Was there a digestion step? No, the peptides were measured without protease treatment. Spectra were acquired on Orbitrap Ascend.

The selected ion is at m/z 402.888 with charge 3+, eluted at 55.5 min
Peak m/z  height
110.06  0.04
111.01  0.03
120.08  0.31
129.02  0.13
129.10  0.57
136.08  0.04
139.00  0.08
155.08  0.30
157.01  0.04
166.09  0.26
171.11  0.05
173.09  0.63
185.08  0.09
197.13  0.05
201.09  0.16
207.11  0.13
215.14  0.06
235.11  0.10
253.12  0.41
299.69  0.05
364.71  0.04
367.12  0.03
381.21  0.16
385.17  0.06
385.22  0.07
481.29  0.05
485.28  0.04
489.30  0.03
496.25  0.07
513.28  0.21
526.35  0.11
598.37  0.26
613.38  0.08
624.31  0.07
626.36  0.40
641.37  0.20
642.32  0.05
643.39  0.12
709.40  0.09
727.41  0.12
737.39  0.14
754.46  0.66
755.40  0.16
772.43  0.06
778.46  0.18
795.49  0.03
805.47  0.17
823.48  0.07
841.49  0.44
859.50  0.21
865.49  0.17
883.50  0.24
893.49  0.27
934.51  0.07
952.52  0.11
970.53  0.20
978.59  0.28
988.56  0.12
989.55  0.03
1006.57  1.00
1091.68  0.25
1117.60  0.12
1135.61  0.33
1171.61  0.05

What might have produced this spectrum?
AELDRQIKSF (confidence 99%)

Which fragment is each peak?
{"166.09": "y1", "253.12": "y2", "381.21": "y3", "778.46": "y6", "893.49": "y7", "1006.57": "y8", "1135.61": "y9", "201.09": "b2", "235.11": "y2-H2O", "988.56": "y8-H2O", "989.55": "y8-NH3", "1117.60": "y9-H2O", "173.09": "a2", "385.22": "int LDR", "513.28": "int LDRQ", "526.35": "int RQIK", "120.08": "Imm-F"}

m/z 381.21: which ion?
The ion at m/z 381.21 is y3, corresponding to the last 3 residues (KSF), charge 1+.

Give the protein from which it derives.
Spectrin alpha chain, non-erythrocytic 1 (SPTAN1, Q13813), residues 2151 to 2160.